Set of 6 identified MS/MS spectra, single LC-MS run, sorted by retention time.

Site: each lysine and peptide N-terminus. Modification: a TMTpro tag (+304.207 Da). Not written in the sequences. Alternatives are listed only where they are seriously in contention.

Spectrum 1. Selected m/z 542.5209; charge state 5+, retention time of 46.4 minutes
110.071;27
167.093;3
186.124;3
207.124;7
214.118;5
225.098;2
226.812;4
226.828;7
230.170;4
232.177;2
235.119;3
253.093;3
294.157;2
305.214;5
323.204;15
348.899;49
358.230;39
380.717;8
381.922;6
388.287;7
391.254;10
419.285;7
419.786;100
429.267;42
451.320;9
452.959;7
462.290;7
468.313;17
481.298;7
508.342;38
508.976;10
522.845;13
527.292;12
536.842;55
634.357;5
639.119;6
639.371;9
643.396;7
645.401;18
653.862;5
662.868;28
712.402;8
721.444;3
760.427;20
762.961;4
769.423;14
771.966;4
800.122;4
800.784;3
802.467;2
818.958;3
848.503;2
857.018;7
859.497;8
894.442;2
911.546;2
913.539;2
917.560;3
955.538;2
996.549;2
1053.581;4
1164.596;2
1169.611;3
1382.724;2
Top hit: TKPHVNVGTIGHVDHGK, secure, 99%
Monoisotopic mass: 2707.5704 Da
Intensity explained: 78%
Bonds covered: 15 of 16
Identified fragments: [(419.786, "b2++"), (536.842, "b4++"), (429.267, "b6+++"), (358.230, "b4+++"), (508.342, "y2"), (662.868, "y10++"), (110.071, "immonium H"), (760.427, "y4"), (645.401, "y3"), (468.313, "b3++"), (323.204, "y3++"), (769.423, "y12++"), (527.292, "y7++"), (391.254, "b5+++"), (451.320, "y1"), (859.497, "y5"), (712.402, "y11++"), (380.717, "y4++"), (462.290, "b7+++"), (857.018, "b11++"), (207.124, "internal PH-CO"), (643.396, "b6++"), (481.298, "b8+++"), (634.357, "y9++"), (653.862, "y10-H2O++"), (214.118, "internal VN"), (305.214, "tag ion"), (762.961, "b9-H2O++"), (771.966, "b9++"), (1053.581, "y7"), (721.444, "b8++"), (186.124, "internal VN-CO"), (253.093, "internal DH"), (235.119, "internal PH"), (818.958, "y13++"), (848.503, "b11-NH3++"), (225.098, "internal DH-CO"), (294.157, "internal GHV"), (996.549, "y6")]

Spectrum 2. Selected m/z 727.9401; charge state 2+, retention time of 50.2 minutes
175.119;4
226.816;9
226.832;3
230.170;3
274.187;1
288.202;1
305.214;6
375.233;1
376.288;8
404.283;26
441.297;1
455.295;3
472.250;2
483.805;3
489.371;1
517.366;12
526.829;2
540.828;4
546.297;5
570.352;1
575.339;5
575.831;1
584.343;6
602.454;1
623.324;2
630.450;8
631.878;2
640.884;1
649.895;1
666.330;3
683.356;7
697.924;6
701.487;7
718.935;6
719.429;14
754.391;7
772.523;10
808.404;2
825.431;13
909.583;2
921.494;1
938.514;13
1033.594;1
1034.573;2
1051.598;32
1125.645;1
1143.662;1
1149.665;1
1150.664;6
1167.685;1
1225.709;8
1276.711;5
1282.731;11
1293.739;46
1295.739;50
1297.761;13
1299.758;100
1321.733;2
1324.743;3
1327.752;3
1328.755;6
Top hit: VIIAAHGNSLR, secure, 99%
Monoisotopic mass: 1453.8690 Da
Intensity explained: 44%
Bonds covered: 10 of 10
Identified fragments: [(1051.598, "y10"), (404.283, "b1"), (719.429, "p-NH3++"), (938.514, "y9"), (825.431, "y8"), (517.366, "b2"), (772.523, "b5"), (376.288, "a1"), (630.450, "b3"), (754.391, "y7"), (683.356, "y6"), (701.487, "b4"), (718.935, "p-H2O++"), (584.343, "b9++"), (305.214, "tag ion"), (546.297, "y5"), (575.339, "b9-H2O++"), (175.119, "y1"), (540.828, "b8++"), (455.295, "b6++"), (666.330, "y6-NH3"), (483.805, "b7++"), (631.878, "b10-H2O++"), (909.583, "b6"), (808.404, "y8-NH3"), (472.250, "y4-NH3"), (1034.573, "y10-NH3"), (489.371, "a2"), (602.454, "a3"), (921.494, "y9-NH3"), (375.233, "y3"), (640.884, "b10++"), (288.202, "y2"), (1033.594, "y10-H2O"), (1149.665, "b9-H2O"), (1167.685, "b9"), (575.831, "b9-NH3++")]

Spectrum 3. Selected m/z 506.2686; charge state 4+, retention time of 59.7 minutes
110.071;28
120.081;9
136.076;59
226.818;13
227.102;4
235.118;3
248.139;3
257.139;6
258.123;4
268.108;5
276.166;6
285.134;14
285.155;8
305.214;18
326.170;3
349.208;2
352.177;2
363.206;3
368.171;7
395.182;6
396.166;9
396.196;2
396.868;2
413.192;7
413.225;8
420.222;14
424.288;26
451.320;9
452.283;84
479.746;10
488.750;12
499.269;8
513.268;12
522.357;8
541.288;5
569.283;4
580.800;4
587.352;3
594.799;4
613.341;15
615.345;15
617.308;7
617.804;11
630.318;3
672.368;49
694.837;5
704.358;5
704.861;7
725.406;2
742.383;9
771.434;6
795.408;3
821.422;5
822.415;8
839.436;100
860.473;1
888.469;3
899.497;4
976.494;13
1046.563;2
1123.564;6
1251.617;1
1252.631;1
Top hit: FYGVQFHPEVTHTR, secure, 99%
Monoisotopic mass: 2021.0444 Da
Intensity explained: 82%
Bonds covered: 11 of 13
Identified fragments: [(839.436, "y7"), (452.283, "b1"), (136.076, "immonium Y"), (672.368, "b3"), (110.071, "immonium H"), (424.288, "a1"), (305.214, "tag ion"), (613.341, "y5"), (615.345, "b2"), (420.222, "y7++"), (285.134, "internal FH"), (976.494, "y8"), (488.750, "y8++"), (617.804, "y10-NH3++"), (479.746, "y8-H2O++"), (120.081, "immonium F"), (742.383, "y6"), (822.415, "y7-NH3"), (413.225, "y3"), (285.155, "internal GVQ"), (704.861, "y12++ iso1"), (617.308, "y10-H2O++"), (413.192, "internal QFH"), (771.434, "b4"), (276.166, "y2"), (1123.564, "y9"), (257.139, "internal FH-CO"), (704.358, "y12++"), (821.422, "y7-H2O"), (227.102, "internal PE"), (899.497, "b5"), (587.352, "a2"), (235.118, "internal HP"), (326.170, "y8+++"), (396.196, "y3-NH3"), (1046.563, "b6"), (1252.631, "y10 iso1"), (1251.617, "y10")]

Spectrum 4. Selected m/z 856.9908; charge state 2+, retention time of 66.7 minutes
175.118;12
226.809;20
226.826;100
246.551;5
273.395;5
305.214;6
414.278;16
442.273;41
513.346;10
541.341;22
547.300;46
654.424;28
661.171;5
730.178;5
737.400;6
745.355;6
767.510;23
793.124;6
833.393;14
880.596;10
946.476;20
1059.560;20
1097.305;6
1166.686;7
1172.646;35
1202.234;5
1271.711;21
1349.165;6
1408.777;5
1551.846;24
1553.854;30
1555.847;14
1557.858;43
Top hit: HVLIIGGGDGAMLR, secure, 99%
Monoisotopic mass: 1711.9728 Da
Intensity explained: 53%
Bonds covered: 7 of 13
Identified fragments: [(547.300, "y5"), (442.273, "b1"), (1172.646, "y12"), (654.424, "b3"), (767.510, "b4"), (541.341, "b2"), (1271.711, "y13"), (1059.560, "y11"), (946.476, "y10"), (414.278, "a1"), (833.393, "y9"), (175.118, "y1"), (880.596, "b5"), (513.346, "a2"), (1166.686, "b9"), (305.214, "tag ion")]

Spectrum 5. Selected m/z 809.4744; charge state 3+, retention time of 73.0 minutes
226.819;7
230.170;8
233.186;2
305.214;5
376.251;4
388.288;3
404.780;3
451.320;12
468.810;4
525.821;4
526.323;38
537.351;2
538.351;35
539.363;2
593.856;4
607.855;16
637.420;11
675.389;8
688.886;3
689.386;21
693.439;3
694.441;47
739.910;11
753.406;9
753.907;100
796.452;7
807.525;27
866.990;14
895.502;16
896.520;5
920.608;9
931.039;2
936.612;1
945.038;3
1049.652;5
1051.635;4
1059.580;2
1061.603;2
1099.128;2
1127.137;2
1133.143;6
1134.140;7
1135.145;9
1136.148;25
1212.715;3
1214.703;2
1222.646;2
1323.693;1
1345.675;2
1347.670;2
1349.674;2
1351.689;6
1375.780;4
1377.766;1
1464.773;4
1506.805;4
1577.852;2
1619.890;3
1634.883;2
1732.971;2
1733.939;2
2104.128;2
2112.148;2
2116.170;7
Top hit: AKQDYYEILGVSK, secure, 99%
Monoisotopic mass: 2425.4038 Da
Intensity explained: 69%
Bonds covered: 12 of 12
Identified fragments: [(753.907, "b7++"), (694.441, "y4"), (526.323, "b4++"), (538.351, "y2"), (807.525, "y5"), (689.386, "b6++"), (895.502, "b10++"), (607.855, "b5++"), (866.990, "b9++"), (451.320, "y1"), (637.420, "y3"), (920.608, "y6"), (1049.652, "y7"), (305.214, "tag ion"), (1375.780, "y9"), (1506.805, "b7"), (376.251, "b1"), (1051.635, "b4"), (468.810, "b3++"), (1212.715, "y8"), (945.038, "b11++"), (1619.890, "b8"), (404.780, "b2++"), (1214.703, "b5"), (1732.971, "b9"), (1377.766, "b6"), (936.612, "b3")]

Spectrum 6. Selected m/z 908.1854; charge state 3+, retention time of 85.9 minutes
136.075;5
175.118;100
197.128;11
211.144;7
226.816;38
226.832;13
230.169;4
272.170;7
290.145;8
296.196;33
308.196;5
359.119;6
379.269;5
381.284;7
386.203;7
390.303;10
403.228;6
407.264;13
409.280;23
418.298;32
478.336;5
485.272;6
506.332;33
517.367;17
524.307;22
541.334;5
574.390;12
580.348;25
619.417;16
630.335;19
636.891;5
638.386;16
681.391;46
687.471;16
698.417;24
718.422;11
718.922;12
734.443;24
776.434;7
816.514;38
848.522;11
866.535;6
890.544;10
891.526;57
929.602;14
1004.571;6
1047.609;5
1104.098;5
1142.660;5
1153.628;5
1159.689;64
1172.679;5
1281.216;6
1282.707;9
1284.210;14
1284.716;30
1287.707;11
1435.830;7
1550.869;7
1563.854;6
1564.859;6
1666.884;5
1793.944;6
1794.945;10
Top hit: IVGLEIGADDYIPKPFNPR, secure, 99%
Monoisotopic mass: 2721.5351 Da
Intensity explained: 46%
Bonds covered: 13 of 18
Identified fragments: [(175.118, "y1"), (1159.689, "y7"), (816.514, "b5"), (418.298, "b1"), (580.348, "y7++"), (630.335, "y5"), (517.367, "b2"), (687.471, "b4"), (929.602, "b6"), (574.390, "b3"), (718.922, "y9++ iso1"), (1287.707, "b10"), (718.422, "y9++"), (1794.945, "y13 iso1"), (390.303, "a1"), (1435.830, "y9"), (272.170, "y2"), (211.144, "internal IP"), (1550.869, "y10"), (1564.859, "b12 iso1"), (1793.944, "y13"), (1563.854, "b12"), (359.119, "internal GADD"), (136.075, "immonium Y"), (636.891, "y8++"), (1172.679, "b9"), (1142.660, "y7-NH3")]

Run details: The protease used was trypsin. Instrument for these spectra: Orbitrap Fusion Lumos.